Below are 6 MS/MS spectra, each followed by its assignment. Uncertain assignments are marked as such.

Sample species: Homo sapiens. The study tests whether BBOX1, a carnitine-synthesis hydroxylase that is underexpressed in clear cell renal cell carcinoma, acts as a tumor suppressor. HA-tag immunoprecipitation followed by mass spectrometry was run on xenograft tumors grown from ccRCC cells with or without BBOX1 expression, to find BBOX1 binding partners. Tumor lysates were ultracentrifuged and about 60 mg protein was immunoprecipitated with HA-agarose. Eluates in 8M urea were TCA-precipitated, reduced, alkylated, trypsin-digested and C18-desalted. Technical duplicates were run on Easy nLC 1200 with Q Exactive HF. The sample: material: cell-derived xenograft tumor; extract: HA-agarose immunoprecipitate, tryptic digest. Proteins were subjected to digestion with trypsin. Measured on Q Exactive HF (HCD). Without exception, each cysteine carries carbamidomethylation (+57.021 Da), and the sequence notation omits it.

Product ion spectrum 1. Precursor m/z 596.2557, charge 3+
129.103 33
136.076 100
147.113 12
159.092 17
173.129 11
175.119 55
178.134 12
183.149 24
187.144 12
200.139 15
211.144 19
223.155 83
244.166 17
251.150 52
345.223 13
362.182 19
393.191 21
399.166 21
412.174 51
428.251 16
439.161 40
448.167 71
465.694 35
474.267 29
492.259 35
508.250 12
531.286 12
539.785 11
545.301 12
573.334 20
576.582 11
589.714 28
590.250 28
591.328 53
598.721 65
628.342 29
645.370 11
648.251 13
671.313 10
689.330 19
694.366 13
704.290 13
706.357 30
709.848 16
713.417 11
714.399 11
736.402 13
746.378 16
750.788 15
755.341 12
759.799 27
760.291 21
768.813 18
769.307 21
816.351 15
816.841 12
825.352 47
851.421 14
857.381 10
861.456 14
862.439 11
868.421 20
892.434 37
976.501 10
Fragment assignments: y1 +R at 175.119, y3 +MS at 393.191, y4 +V at 492.259, y5 +V at 591.328, y6 +D at 706.357, y7 +W at 892.434, y12++ at 704.290, y13++ +E at 768.813, y14++ +L at 825.352, b2 +HL at 251.150, b5 +EGA at 508.250, b6 +Y at 671.313, b8++ +AD[+37.9469] at 448.167, b10++ +WD at 598.721, b11++ +V at 648.251, y6-NH3 at 689.330, y13-H2O++ at 759.799, y13-NH3++ at 760.291, y14-H2O++ at 816.351, y14-NH3++ at 816.841, b3-H2O at 362.182, b8-H2O++ at 439.161, b10-H2O++ at 589.714, a2 at 223.155, p-H2O+++ at 590.250, imm. Y at 136.076, imm. W at 159.092
First choice: HLEGAYADWDVVMSR and a calcium ion in place of two protons (+37.947 Da), position not fixed by the fragments - high

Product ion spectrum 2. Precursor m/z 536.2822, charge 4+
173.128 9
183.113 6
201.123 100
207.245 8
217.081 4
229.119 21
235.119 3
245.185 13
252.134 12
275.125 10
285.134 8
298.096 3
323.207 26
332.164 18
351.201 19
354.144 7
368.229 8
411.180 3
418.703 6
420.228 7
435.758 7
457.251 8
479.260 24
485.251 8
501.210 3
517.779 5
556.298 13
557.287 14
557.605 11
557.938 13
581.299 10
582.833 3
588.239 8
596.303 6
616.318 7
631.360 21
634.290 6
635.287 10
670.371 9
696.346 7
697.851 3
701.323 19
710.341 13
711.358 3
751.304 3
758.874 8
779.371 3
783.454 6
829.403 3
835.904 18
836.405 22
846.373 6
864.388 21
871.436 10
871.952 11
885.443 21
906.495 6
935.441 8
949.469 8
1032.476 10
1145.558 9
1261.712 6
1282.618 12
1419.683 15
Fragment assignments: y2 +LL at 245.185, b2 +LS at 201.123, b4 +FH at 485.251, b6 +TD at 701.323, b7 +Y at 864.388, b9 +PA at 1032.476, b10 +L at 1145.558, b11 +H at 1282.618, b12 +H at 1419.683, b12++ at 710.341, b13++ +P at 758.874, b15++ +PG at 835.904, b15+++ at 557.605, b16++ +V at 885.443, b17++ +Q at 949.469, y11-NH3++ at 582.833, y12-NH3 at 1261.712, y12-NH3++ at 631.360, b2-H2O at 183.113, b7-H2O at 846.373, a2 at 173.128, a4 at 457.251, internal TD at 217.081, internal HP at 235.119, internal PPG at 252.134, internal HH at 275.125, internal FH at 285.134, internal PPGV at 351.201, internal PPGVQ at 479.260, internal FHTD at 501.210, internal PALHH at 556.298, b15+++ iso1 at 557.938, b15++ iso1 at 836.405
First choice: LSFHTDYPALHHPPGVQLL - very high
Monoisotopic mass: 2141.1058 Da
Error: -2.9 ppm

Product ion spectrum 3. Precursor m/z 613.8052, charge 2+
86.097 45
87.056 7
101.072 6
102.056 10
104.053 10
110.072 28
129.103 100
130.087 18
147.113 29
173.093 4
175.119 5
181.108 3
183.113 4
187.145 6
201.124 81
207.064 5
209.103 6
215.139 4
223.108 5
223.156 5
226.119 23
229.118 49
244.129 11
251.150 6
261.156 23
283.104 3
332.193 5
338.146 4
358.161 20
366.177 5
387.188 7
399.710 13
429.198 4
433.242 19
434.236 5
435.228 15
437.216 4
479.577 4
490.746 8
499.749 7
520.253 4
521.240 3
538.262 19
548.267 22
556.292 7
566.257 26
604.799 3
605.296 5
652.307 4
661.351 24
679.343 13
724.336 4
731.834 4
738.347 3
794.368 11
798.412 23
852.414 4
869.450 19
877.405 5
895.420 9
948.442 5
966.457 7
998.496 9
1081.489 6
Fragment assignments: none made
First choice: no peptide assigned

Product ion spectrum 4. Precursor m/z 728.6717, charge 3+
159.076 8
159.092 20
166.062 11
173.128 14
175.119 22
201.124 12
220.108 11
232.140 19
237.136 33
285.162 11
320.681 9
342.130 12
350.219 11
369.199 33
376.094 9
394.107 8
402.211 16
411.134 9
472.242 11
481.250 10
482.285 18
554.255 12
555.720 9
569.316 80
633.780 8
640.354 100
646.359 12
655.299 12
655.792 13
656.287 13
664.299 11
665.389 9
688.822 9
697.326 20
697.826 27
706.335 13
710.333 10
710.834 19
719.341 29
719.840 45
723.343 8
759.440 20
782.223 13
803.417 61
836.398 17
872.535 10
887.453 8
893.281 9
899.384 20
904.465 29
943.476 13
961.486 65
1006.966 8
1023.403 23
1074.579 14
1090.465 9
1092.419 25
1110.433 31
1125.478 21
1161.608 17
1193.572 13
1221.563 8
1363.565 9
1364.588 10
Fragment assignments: y1 +R at 175.119, y2 +G at 232.140, y3 +H at 369.199, y4 +L at 482.285, y5 +S at 569.316, y5++ at 285.162, y6 +A at 640.354, y6++ at 320.681, y7 +Y at 803.417, y7++ at 402.211, y8 +T at 904.465, y9 +G at 961.486, y9++ at 481.250, y10 +L at 1074.579, y11 +S at 1161.608, b3 +CSY at 411.134, b6 +CN[-17.0265]N at 782.223, b8 +KL at 1023.403, b9 +S at 1110.433, b9++ at 555.720, y9-H2O at 943.476, y9-H2O++ at 472.242, b9-H2O at 1092.419, internal GT at 159.076, internal LS-CO at 173.128, internal LS at 201.124
First choice: CSYCN[-17.0265]NKLSLGTYASLHGR - very low; else CSYCNN[-17.0265]KLSLGTYASLHGR - very low
Same sequence; the site is what is uncertain.

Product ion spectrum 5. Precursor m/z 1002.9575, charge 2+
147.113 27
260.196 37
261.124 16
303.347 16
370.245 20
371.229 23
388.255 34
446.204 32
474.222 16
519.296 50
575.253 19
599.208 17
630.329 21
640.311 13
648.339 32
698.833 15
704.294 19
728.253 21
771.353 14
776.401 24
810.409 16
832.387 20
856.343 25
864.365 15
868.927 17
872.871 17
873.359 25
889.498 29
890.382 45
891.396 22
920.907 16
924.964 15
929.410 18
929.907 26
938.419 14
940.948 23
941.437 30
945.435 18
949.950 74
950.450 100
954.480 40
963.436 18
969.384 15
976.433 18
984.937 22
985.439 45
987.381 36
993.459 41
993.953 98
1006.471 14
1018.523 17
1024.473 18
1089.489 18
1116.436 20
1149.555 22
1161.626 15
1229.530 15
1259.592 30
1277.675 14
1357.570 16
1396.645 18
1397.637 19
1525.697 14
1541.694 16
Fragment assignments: y1 +K at 147.113, y2 +L at 260.196, y3 +Q at 388.255, y4 +M at 519.296, y5 +E at 648.339, y6 +Q at 776.401, y7 +L at 889.498, y8 +E at 1018.523, y9 +M at 1149.555, y10 +K at 1277.675, b4 at 446.204, b5 +E at 575.253, b6 +E[+23.9581] at 728.253, b7 +K at 856.343, b8 +M at 987.381, b9 +E at 1116.436, b10 +L at 1229.530, b11 +Q at 1357.570, b14++ +EMQ at 873.359, b15++ +L at 929.907, y3-H2O at 370.245, y3-NH3 at 371.229, y5-H2O at 630.329, y12-H2O at 1541.694, y12-H2O++ at 771.353, b8-H2O at 969.384, b14-H2O++ at 864.365, b15-H2O++ at 920.907, p-H2O++ at 993.953
First choice: AMKDEEKMELQEMQLK, carrying an aluminium ion in place of three protons (+23.958 Da) at an undetermined site - low; else AMKDEEKMEIQEMQLK plus an aluminium ion in place of three protons (+23.958 Da), site not determined - low
The sequence fits with Ile and with Leu.

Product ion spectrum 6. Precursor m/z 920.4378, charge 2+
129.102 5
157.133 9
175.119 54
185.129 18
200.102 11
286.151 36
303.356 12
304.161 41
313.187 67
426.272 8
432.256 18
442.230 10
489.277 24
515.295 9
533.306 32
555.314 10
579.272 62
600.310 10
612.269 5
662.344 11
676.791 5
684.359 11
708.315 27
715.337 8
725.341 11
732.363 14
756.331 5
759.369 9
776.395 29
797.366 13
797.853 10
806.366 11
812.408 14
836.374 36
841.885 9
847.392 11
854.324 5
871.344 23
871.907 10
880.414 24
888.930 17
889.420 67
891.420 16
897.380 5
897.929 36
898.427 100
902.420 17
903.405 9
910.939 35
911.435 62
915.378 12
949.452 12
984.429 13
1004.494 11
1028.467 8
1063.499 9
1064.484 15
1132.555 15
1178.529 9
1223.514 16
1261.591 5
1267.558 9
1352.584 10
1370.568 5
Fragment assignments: y1 +R at 175.119, y2 +E at 304.161, y3 +K at 432.256, y4 +T at 533.306, y5 +E at 662.344, y6 +N at 776.395, y7 +D at 891.420, y8 +L at 1004.494, y9 +Q at 1132.555, y10 +E at 1261.591, b2 +IA at 185.129, b3 +Q at 313.187, b4 +L at 426.272, b5 +E[+23.9581] at 579.272, b6 +E at 708.315, b7 +Q at 836.374, b8 +L at 949.452, b9 +D at 1064.484, b10 +N at 1178.529, y2-H2O at 286.151, y4-H2O at 515.295, y6-NH3 at 759.369, a2 at 157.133, p-H2O++ at 911.435, internal AQ at 200.102
First choice: IAQLEEQLDNETKER + an aluminium ion in place of three protons (+23.958 Da) (site open) - high